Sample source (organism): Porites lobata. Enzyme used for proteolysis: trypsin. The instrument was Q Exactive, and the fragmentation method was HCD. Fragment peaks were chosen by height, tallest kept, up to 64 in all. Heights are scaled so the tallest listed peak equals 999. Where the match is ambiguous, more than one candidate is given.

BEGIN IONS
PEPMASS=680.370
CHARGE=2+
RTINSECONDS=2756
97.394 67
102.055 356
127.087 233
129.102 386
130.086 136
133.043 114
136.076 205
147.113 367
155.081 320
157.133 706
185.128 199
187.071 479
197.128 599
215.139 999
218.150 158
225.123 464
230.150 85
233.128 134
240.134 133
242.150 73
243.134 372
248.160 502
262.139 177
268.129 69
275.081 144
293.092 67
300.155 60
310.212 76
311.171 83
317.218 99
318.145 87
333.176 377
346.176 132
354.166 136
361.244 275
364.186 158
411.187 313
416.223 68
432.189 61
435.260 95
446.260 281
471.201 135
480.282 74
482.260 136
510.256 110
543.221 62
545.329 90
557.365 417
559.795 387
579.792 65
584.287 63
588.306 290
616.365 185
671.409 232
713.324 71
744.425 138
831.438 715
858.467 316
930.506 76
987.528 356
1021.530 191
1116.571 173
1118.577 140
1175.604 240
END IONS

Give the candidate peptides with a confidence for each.
1. AIGPYNQAVIADK (almost certain, 99%)

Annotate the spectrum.
157.133: a2; 559.795: y10^2; 129.102: y1-H2O; 333.176: y3; 147.113: y1; 858.467: y8; 588.306: y11^2; 446.260: y4; 1175.604: y11; 136.076: imm Y; 185.128: b2; 1021.530: y9; 616.365: y6; 262.139: y2; 1118.577: y10; 744.425: y7; 130.086: y1-NH3; 545.329: y5; 318.145: internal-GPY; 242.150: b3; 579.792: y11-NH3^2; 432.189: internal-GPYN; 300.155: internal-IAD
Likely interfering peptide: ELEGVC(cam)NPVITK/2 at m/z 679.85, with 243.134: b2; 248.160: y2; 361.244: y3; 557.365: y5; 671.409: y6; 831.438: y7; 930.506: y8; 987.528: y9; 1116.571: y10